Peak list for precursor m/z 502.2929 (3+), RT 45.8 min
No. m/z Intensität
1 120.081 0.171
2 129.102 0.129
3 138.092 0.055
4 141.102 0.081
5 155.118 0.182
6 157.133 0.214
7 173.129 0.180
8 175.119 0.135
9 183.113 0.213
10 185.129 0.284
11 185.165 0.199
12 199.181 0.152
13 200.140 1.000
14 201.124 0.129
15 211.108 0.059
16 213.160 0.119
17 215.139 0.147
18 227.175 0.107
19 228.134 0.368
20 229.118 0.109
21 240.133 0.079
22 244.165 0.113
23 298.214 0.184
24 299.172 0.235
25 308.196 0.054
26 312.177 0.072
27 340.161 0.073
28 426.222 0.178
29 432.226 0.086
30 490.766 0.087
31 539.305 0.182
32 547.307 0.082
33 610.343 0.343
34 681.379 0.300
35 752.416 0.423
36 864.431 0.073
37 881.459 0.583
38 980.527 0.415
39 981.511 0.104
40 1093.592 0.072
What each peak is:
157.133	int LA-28
175.119	y_1
185.129	int LA
185.165	int IV-28
199.181	int II-28
200.140	a_2
201.124	int VE-28
211.108	b_2-17
213.160	int IV
227.175	int II
228.134	b_2
229.118	int VE
298.214	int LAI
299.172	b_3
312.177	y_2
426.222	y_3
432.226	y_8-18(2+)
490.766	y_9(2+)
539.305	y_4
547.307	y_10(2+)
610.343	y_5
681.379	y_6
752.416	y_7
864.431	y_8-17
881.459	y_8
980.527	y_9
Sequence: NLAIIVEAAAINHR (prob. 99%)
PTMs: none
Theoretical neutral mass: 1503.8522 Da
Mass error: +3.1 ppm
Share of listed intensity explained: 79%
Bond coverage: 12 of 13
Protein match: HPr kinase/phosphorylase (hprK, B0MAR1)
Neutral mass: 1503.857 Da

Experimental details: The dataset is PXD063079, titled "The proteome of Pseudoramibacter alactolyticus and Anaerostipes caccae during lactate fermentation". Species in the dataset: Anaerostipes caccae and Pseudoramibacter alactolyticus. Conditions of this sample: material: cells; time: mid-exponential phase. Proteolysis: trypsin. MS instrument: Q Exactive | fragmentation: HCD.